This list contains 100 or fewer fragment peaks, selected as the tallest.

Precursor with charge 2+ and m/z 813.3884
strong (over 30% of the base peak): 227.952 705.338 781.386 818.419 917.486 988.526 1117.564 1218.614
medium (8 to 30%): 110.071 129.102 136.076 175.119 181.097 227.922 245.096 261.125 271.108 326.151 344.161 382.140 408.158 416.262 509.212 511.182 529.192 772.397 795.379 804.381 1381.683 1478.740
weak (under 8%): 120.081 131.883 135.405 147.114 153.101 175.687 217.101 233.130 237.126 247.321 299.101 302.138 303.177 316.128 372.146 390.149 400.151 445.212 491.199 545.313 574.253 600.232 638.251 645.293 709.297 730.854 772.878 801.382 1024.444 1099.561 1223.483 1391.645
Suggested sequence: M(ox)PYTEAVIC(cam)EIQR
Est. probability: 0.99
Elemental formula: C69H112N18O23S2
Calculated mass: 1624.7589 Da
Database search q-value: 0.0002
Observed mass: 1624.762 Da
Peak labels: Y immonium at 136.076, y1 at 175.119, b2-CH4SO at 181.097, a2 at 217.101, internal PY-CO at 233.130, b2 at 245.096, internal PY at 261.125, y2 at 303.177, b3-CH4SO at 344.161, b3-H2O at 390.149, b3 at 408.158, y3 at 416.262, b4-CH4SO at 445.212, b4-H2O at 491.199, b4 at 509.212, b5-CH4SO at 574.253, b5 at 638.251, b6-CH4SO at 645.293, y5 at 705.338, precursor-CH4SO²⁺ at 781.386, y6-NH3 at 801.382, precursor-H2O²⁺ at 804.381, y6 at 818.419, y7 at 917.486, y8 at 988.526, y9-H2O at 1099.561, y9 at 1117.564, y10 at 1218.614, y11 at 1381.683, y12 at 1478.740

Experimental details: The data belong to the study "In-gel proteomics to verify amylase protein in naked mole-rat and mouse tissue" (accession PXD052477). Species listed for the study: Mus musculus and Heterocephalus glaber. Enzyme: trypsin. Precursors were fragmented using HCD; instrument: Orbitrap Exploris 480.